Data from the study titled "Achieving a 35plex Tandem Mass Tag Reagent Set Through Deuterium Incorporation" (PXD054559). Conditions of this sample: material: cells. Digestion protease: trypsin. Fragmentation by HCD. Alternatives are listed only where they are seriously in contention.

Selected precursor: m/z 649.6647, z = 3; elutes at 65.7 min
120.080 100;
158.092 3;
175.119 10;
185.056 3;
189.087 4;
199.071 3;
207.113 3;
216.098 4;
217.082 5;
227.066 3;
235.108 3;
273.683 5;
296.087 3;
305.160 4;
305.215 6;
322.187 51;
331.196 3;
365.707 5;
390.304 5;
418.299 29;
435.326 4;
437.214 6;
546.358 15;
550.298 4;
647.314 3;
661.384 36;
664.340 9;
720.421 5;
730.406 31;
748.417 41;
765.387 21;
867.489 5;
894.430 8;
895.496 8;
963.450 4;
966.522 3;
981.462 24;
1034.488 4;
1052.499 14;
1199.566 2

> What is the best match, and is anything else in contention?
(+304.21)-LQDSFASETNLDFR
Chance of being right: 0.99

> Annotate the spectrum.
y1 175.119 | y2 322.187 | y3 437.214 | y4 550.298 | y5 664.340 | y6 765.387 | y7 894.430 | y8 981.462 | y9 1052.499 | y10 1199.566 | b1 418.299 | b2 546.358 | b3 661.384 | b4 748.417 | b6 966.522 | y1-NH3 158.092 | y2-NH3 305.160 | y5-NH3 647.314 | y8-H2O 963.450 | y9-H2O 1034.488 | b4-H2O 730.406 | a1 390.304 | a4 720.421 | internal-SE-CO 189.087 | internal-SE-H2O 199.071 | internal-SF-CO 207.113 | internal-TN 216.098 | internal-SE 217.082 | internal-SF 235.108 | immonium F 120.080 | cleaved tag 305.215

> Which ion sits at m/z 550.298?
mz=550.298; ion=y4; description=the last 4 residues (LDFR), charge 1+

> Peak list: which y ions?
y1, y2, y3, y4, y5, y6, y7, y8, y9 and y10.

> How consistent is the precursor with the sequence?
Referenced to the computed m/z of 649.6641, the error is +0.9 ppm.